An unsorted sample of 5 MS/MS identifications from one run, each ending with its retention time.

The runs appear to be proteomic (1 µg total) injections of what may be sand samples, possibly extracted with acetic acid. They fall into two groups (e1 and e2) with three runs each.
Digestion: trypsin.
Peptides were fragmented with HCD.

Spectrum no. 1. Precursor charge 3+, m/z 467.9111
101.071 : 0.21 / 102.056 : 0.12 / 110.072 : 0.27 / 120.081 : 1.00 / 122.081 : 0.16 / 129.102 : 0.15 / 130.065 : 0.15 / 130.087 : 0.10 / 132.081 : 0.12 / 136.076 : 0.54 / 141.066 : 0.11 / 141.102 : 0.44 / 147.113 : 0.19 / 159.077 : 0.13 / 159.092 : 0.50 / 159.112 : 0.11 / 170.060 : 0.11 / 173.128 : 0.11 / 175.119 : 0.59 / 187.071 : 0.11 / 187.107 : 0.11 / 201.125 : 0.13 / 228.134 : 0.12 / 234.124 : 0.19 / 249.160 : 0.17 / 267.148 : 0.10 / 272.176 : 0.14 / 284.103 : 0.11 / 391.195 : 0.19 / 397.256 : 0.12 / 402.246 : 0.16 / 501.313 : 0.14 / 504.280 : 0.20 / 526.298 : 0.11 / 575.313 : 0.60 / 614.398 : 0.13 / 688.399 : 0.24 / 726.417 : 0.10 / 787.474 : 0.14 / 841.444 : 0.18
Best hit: IWNFDSLEHIK
Probability: 99%
Fragment assignments: imm(F) (120.081), imm(W) (159.092), imm(H) (110.072), y1 (147.113), y7 (841.444), y1-H2O (129.102), a2 (272.176), imm(E) (102.056), y3 (397.256), y4 (526.298), y6 (726.417), y1-NH3 (130.087)
RT: 56.7 min

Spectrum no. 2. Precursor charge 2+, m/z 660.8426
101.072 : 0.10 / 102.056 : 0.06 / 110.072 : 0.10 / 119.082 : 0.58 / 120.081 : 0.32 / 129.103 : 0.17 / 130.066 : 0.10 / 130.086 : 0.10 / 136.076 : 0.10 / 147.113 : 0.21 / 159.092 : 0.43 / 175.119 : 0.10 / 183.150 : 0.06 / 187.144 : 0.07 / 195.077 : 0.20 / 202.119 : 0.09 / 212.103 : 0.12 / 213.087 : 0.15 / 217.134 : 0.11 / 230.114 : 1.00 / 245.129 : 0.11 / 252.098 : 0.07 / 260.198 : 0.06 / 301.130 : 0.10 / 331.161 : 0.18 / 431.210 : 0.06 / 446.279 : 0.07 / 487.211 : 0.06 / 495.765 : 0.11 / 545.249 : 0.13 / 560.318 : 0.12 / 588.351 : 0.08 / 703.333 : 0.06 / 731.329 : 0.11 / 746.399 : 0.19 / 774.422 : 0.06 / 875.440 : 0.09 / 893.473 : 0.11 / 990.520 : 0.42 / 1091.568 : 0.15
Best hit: TQTPFWNWLK
Probability: 99%
Fragment assignments: b2 (230.114), imm(W) (159.092), y7 (990.520), imm(F) (120.081), y1 (147.113), y5 (746.399), b3 (331.161), y1-H2O (129.103), b2-NH3 (213.087), y8 (1091.568), internal PFWN (545.249), y4 (560.318), b2-H2O (212.103), internal PF (245.129), y7^2 (495.765), internal PFWNW (731.329), y6 (893.473), internal PF-CO (217.134), imm(Q) (101.072), y1-NH3 (130.086), internal WN (301.130), a2 (202.119), y3 (446.279), internal PFW (431.210), y2 (260.198), internal WNW (487.211)
RT: 69.4 min

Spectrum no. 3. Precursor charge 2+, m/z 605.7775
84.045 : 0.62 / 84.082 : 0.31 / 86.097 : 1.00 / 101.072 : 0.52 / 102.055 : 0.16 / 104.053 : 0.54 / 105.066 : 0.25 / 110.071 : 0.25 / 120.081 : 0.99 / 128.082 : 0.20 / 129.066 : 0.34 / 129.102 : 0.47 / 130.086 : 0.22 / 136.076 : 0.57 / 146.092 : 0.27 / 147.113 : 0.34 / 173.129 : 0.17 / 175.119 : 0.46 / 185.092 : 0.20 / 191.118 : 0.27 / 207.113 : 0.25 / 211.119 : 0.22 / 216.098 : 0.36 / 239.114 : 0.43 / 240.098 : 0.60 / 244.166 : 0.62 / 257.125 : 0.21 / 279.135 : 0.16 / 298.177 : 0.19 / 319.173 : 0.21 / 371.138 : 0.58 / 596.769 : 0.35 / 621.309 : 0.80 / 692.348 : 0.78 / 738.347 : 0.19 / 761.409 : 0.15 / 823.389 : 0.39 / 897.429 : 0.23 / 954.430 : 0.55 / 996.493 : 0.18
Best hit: QQMMAGAFNGR
Probability: 99%
Fragment assignments: imm(F) (120.081), y6 (621.309), y7 (692.348), imm(Q-NH3) (84.045), b2-NH3 (240.098), b3-NH3 (371.138), y9 (954.430), imm(M) (104.053), a1 (101.072), y1 (175.119), b2-H2O (239.114), y8 (823.389), precursor-H2O^2 (596.769), internal AG (129.066), b2 (257.125)
RT: 27.3 min

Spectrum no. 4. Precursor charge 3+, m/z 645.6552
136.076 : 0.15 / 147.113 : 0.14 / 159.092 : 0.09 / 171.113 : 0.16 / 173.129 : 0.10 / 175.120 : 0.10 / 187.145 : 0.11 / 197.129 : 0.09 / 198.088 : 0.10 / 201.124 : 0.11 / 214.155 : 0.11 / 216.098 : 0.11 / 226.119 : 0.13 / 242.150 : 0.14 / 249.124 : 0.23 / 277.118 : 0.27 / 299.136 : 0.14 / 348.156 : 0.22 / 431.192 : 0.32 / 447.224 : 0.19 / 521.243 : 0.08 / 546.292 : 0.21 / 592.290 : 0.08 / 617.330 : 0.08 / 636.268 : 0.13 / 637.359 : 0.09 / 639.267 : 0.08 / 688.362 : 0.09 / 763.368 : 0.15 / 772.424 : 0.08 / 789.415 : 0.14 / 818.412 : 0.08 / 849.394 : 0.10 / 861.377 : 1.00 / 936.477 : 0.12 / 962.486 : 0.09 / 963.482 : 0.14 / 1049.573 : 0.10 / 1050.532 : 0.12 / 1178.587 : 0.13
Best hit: FEAVVVTNTIPQDENMK
Probability: 99%
Fragment assignments: y7 (861.377), y7^2 (431.192), b2 (277.118), a2 (249.124), b3 (348.156), b5 (546.292), b4 (447.224), internal AV (171.113), y1 (147.113), internal PQ (226.119), y5 (636.268), internal TN (216.098), internal VT (201.124), internal VT-CO (173.129), internal TN-H2O (198.088), y4 (521.243)
Probably mixed in: QLLFTAGADLNK (2+), giving b2 (242.150), y6 (617.330), y7 (688.362), y8 (789.415), y9 (936.477)
RT: 46.8 min

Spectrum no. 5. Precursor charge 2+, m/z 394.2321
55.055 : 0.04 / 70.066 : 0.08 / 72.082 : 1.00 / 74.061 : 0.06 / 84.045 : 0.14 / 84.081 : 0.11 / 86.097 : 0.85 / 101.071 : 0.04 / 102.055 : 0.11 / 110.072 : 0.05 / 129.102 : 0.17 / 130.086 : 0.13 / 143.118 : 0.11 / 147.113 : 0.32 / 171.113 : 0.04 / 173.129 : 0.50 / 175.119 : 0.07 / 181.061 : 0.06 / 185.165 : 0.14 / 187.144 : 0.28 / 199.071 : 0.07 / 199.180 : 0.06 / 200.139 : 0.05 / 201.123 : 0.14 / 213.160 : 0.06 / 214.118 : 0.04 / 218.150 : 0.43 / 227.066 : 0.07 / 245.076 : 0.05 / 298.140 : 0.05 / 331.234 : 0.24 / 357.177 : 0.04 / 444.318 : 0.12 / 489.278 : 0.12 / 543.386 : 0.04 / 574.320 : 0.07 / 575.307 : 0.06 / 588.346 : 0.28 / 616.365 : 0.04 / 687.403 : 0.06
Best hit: EDVIIAK
Probability: 99%
Fragment assignments: imm(V) (72.082), imm(L/I) (86.097), y2 (218.150), y1 (147.113), y3 (331.234), y1-H2O (129.102), y2-NH3 (201.123), imm(E-H2O) (84.045), internal VI-CO (185.165), y1-NH3 (130.086), y4 (444.318), a1 (102.055), imm(K-NH3) (84.081), b2-H2O (227.066), internal VI (213.160), y2-H2O (200.139), b2 (245.076), y5 (543.386)
RT: 18.0 min